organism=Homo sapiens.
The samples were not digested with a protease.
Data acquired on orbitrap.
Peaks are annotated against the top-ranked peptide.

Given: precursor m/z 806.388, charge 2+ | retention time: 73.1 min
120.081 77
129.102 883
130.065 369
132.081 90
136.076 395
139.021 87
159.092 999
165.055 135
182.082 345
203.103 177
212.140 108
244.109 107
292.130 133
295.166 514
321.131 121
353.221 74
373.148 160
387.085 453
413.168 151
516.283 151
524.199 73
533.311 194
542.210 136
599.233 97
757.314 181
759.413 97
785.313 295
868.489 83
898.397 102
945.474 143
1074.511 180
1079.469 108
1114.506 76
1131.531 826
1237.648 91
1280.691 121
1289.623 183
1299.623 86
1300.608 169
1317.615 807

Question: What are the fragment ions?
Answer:
ion	m/z
Y immonium	136.076
W immonium	159.092
y1	182.082
internal-GW	244.109
internal-YQ	292.130
y2	295.166
internal-PEGE	413.168
b4-NH3	516.283
b4	533.311
internal-PEGEE	542.210
internal-PEGEEG	599.233
b6	759.413
b8	945.474
b9	1074.511
y9	1079.469
b10-NH3	1114.506
b10	1131.531
a11	1289.623
b11	1317.615

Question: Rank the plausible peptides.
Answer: KIYQPEGEEGWLY (secure, 99%)

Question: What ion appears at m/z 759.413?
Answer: Assignment for m/z 759.413: b6, i.e. the first 6 residues (KIYQPE), charge 1+.

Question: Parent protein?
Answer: Lysine-specific demethylase 3B (KDM3B, Q7LBC6), residues 204 to 216.